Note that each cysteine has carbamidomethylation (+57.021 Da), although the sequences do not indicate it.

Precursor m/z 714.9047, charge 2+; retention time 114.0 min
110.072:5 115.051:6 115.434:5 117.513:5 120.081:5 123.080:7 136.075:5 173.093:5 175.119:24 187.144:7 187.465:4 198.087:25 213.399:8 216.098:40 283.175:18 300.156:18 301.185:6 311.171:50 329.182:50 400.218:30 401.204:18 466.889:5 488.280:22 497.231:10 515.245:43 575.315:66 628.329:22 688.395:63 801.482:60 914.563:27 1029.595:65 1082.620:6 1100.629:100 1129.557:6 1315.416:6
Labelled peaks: y10 = 1100.629, y5 = 575.315, y9 = 1029.595, y6 = 688.395, y7 = 801.482, b3 = 329.182, b3-H2O = 311.171, b5 = 515.245, b2 = 216.098, b4 = 400.218, y8 = 914.563, b2-H2O = 198.087, y1 = 175.119, b6 = 628.329, y4 = 488.280, int(IAD) = 300.156, int(TIAD) = 401.204, b5-H2O = 497.231, a3 = 301.185, b1 = 115.051, y10-H2O = 1082.620
Best candidate: (carb)-ATIADLILSALER
Estimated probability: 0.99
Monoisotopic mass: 1427.7984 Da | Error: -2.5 ppm | Bonds covered: 10 of 12 | Protein match: UPF0764 protein C16orf89 (C16orf89, Q6UX73) | Organism: Homo sapiens | Precursor neutral mass: 1427.795 Da

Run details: Sample origin: Homo sapiens. Experimental condition: material: lung tissue; clinical group: lung adenocarcinoma tumor; method: nanoLC-MS/MS, Q Exactive Plus, data-dependent, label-free. Protein cleavage by trypsin. Fragment ions were generated by HCD.